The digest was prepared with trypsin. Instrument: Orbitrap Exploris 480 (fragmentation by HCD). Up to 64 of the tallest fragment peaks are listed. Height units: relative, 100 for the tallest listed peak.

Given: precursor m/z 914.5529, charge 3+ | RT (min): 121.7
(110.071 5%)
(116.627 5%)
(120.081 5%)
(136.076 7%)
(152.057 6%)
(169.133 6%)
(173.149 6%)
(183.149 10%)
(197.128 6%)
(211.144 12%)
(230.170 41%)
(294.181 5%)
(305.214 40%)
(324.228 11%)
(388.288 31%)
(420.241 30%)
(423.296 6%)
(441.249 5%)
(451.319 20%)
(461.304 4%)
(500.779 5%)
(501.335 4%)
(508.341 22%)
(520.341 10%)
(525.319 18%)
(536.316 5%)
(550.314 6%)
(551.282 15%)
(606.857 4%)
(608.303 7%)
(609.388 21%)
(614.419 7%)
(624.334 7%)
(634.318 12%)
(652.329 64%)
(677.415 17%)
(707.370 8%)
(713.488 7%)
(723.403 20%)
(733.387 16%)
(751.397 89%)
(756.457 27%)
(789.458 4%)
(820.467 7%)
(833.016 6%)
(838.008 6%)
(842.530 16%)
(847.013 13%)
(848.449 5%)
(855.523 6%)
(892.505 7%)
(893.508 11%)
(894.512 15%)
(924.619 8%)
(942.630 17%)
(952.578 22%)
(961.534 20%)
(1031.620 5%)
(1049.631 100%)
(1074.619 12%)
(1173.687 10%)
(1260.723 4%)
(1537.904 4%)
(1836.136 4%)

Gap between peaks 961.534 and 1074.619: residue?
The residue matching the gap of 113.085 is leucine or isoleucine (L/I), residue mass 113.084.

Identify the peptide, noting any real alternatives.
[TMTpro]-DMTVPILVSK[TMTpro]PPVFTGK[TMTpro] [0.99]

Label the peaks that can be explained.
120.081 imm(F) | 169.133 VP-28 internal | 183.149 PI-28 internal | 197.128 VP internal | 211.144 PI internal | 294.181 PPV internal | 305.214 intact tag | 324.228 PIL internal | 420.241 b1 | 423.296 VPIL internal | 441.249 PPVF internal | 451.319 y1 | 508.341 y2 | 520.341 SK[TMTpro] internal | 525.319 y7^2+ | 551.282 b2 | 609.388 y3 | 624.334 a3 | 634.318 b3-18 | 652.329 b3 | 723.403 a4 | 733.387 b4-18 | 751.397 b4 | 756.457 y4 | 838.008 b10-18^2+ | 847.013 b10^2+ | 848.449 b5 | 855.523 y5 | 942.630 PILVSK[TMTpro] internal | 952.578 y6 | 961.534 b6 | 1031.620 y7-18 | 1049.631 y7 | 1074.619 b7 | 1173.687 b8 | 1260.723 b9

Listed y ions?
y1, y2, y3, y4, y5, y6 and y7.

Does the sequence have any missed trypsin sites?
No missed sites.

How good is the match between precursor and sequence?
m/z (calc) = 914.5534; error = -0.5 ppm.